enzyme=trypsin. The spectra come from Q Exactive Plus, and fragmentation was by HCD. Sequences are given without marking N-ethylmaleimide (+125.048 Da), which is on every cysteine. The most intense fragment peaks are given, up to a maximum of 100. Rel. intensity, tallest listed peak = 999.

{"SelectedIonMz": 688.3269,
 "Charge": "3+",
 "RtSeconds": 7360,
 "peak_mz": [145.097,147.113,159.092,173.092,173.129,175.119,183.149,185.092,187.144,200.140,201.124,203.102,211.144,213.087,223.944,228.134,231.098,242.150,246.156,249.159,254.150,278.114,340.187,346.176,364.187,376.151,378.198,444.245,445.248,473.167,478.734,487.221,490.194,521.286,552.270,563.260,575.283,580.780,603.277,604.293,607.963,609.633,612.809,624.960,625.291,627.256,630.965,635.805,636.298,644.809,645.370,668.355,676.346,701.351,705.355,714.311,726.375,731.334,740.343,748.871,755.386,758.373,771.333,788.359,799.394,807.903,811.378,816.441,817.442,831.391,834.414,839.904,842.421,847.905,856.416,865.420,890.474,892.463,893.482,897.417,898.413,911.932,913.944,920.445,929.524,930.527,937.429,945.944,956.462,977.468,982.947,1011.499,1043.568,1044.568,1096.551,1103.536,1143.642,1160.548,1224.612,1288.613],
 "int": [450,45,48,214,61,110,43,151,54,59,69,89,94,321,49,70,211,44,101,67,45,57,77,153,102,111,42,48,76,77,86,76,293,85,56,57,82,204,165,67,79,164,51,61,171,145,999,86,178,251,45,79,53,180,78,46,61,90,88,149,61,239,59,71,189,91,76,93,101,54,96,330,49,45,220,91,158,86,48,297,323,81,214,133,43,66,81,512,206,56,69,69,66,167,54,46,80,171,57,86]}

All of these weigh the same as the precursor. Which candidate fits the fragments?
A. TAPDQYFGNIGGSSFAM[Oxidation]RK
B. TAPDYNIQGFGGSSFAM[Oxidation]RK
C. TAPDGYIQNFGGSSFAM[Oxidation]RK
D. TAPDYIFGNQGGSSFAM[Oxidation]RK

B = TAPDYNIQGFGGSSFAM[Oxidation]RK.

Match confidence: 0.99
Marked peaks:
y17^3: 630.97
y17^2: 945.94
a2: 145.10
y15^2: 839.90
y16^2: 897.42
int(PDYN): 490.19
y12^2: 644.81
y14^2: 758.37
b2: 173.09
y17-64^2: 913.94
y9: 956.46
y11^2: 580.78
y13^2: 701.35
y12-17^2: 636.30
y11: 1160.55
int(PDYNI): 603.28
int(PDY): 376.15
y15-64^2: 807.90
y16-64^2: 865.42
int(PDYNIQ): 731.33
y12-18^2: 635.81
y9^2: 478.73
y9-64: 892.46
y12: 1288.61
y4: 521.29
y17-17^2: 937.43
y5: 668.36
y6: 755.39
y14-64^2: 726.38
y12-64: 1224.61
y10^2: 552.27
y11-64: 1096.55
y15-17^2: 831.39
y12-64^2: 612.81
y7: 842.42
y10: 1103.54
y1: 147.11
a3: 242.15
y6^2: 378.20